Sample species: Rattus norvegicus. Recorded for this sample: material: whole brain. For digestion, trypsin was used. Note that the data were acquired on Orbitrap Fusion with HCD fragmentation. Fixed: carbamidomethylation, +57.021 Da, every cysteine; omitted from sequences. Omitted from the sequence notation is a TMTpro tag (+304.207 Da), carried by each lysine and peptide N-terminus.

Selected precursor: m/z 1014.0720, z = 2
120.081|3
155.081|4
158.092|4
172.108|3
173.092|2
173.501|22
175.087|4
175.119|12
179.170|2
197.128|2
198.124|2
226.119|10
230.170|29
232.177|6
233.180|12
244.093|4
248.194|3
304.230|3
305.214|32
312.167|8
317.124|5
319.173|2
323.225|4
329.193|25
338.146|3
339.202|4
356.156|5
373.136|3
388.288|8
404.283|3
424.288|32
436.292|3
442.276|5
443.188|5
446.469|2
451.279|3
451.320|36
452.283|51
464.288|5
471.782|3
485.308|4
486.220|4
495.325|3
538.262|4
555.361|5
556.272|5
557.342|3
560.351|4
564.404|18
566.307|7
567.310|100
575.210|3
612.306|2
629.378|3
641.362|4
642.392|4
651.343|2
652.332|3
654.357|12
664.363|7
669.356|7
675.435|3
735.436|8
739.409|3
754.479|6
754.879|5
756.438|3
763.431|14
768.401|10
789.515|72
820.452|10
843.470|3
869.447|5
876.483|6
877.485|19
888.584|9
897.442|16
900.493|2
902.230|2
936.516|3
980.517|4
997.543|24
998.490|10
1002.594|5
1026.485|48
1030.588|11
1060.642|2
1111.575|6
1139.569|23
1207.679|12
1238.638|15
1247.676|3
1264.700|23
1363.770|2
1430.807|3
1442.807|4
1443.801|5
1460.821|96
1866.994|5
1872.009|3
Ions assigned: [(120.081, "Imm-F"), (155.081, "GP internal"), (158.092, "y1-NH3"), (175.119, "y1"), (197.128, "PV internal"), (305.214, "cleaved tag"), (312.167, "y3-NH3"), (329.193, "y3"), (356.156, "PGSN internal"), (424.288, "a1"), (442.276, "y4"), (443.188, "PGSNS internal"), (452.283, "b1"), (464.288, "PVGPL internal"), (555.361, "y5"), (556.272, "PGSNSL internal"), (567.310, "b2"), (642.392, "y6"), (664.363, "b3"), (735.436, "a4"), (739.409, "y7-NH3"), (756.438, "y7"), (763.431, "b4"), (820.452, "b5"), (843.470, "y8"), (900.493, "y9"), (980.517, "y10-NH3"), (997.543, "y10"), (1002.594, "a7"), (1030.588, "b7"), (1207.679, "y12"), (1247.676, "y13-NH3"), (1264.700, "y13"), (1363.770, "y14"), (1442.807, "y15-H2O"), (1443.801, "y15-NH3"), (1460.821, "y15")]
ID: FDPVGPLPGSNSLLPGR (0.90)
Elemental formula: C86[13C]7H148N22[15N]2O26; Monoisotopic mass: 2026.1172 Da; Precursor error: +6.0 ppm; Bond coverage: 14 of 16; Species: Rattus norvegicus; Measured neutral mass: 2026.129 Da